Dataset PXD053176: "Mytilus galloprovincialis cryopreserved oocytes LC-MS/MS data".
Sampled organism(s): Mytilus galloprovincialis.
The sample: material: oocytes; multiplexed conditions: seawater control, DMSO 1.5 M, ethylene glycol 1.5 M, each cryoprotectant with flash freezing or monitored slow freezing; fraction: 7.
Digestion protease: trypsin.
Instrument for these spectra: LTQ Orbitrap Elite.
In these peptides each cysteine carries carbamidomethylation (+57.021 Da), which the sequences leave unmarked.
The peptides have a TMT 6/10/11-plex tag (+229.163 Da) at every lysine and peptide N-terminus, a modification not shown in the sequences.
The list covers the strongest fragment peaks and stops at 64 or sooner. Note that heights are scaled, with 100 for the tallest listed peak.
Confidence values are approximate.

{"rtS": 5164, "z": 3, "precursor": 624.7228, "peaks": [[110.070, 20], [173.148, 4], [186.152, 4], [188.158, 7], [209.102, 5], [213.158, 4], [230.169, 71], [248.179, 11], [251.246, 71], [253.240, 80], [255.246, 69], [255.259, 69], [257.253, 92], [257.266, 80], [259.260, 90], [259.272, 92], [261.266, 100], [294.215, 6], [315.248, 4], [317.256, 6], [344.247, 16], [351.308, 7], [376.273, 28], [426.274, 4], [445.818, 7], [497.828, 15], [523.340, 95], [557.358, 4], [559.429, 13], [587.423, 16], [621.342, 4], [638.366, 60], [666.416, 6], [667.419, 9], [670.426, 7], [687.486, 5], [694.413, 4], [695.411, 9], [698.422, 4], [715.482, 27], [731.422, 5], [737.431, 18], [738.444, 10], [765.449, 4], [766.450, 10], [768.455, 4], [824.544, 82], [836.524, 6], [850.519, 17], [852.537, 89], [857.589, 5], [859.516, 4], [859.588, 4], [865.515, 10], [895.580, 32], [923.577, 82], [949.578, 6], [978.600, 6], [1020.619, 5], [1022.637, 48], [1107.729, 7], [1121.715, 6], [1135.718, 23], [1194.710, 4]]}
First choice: KQHAVLVN[Deamidated]FK
Confidence in the match: 99%
PTMs: deamidation on N8
Molecular formula: C79[13C]12H149N18[15N]3O20
Calculated monoisotopic mass: 1871.1601 Da
Error: -7.2 ppm
Explained intensity: 45%
Bonds covered: 9 of 9
Precursor neutral mass: 1871.147 Da
Fragment annotation: immonium H (110.070), whole tag (230.169), b1++ (294.215), y1 (376.273), y2 (523.340), a1 (559.429), b1 (587.423), y3-NH3 (621.342), y3 (638.366), b8-H2O++ (666.416), a2 (687.486), b2 (715.482), y4 (737.431), a3 (824.544), y5 (850.519), b3 (852.537), a4 (895.580), b4 (923.577), y6 (949.578), y7 (1020.619), b5 (1022.637), a6 (1107.729), b6 (1135.718)